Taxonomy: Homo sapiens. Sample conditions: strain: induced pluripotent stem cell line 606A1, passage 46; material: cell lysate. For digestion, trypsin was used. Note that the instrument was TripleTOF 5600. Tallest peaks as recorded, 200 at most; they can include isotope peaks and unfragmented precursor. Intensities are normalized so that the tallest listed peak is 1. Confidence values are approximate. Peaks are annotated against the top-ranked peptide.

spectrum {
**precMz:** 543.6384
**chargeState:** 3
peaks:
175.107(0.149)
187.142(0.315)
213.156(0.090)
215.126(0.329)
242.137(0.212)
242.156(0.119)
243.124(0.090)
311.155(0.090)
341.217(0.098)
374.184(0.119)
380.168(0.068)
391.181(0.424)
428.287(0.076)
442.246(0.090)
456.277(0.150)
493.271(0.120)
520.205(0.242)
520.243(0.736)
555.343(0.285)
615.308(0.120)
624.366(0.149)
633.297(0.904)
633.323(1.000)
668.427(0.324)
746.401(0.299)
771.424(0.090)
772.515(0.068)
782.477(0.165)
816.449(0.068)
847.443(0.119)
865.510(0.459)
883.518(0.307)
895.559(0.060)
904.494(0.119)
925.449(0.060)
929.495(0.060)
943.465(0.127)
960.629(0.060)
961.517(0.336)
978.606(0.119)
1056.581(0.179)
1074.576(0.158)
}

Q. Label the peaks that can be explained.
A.
520.243	y4+
633.323	y5+ +L
746.401	y6+ +I
847.443	y7+ +T
1074.576	y10+ +LGG
456.277	b4+
555.343	b5+ +V
668.427	b6+ +L
782.477	b8+ +GG
883.518	b9+ +T
615.308	y5-H2O+
943.465	y9-H2O+
1056.581	y10-H2O+
865.510	b9-H2O+
978.606	b10-H2O+
187.142	a2+
428.287	a4+
213.156	internal-VL
341.217	internal-LQV

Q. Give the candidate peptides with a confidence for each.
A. TLLQVLGGTILESER
P(correct): 99%
Other contenders: -

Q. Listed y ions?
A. y4, y5, y6, y7 and y10.

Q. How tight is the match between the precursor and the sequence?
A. Compared with the calculated m/z (543.6454), the error amounts to -12.9 ppm.

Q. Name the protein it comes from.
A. Nucleolar protein 9 (NOP9, Q86U38), residues 209 to 223.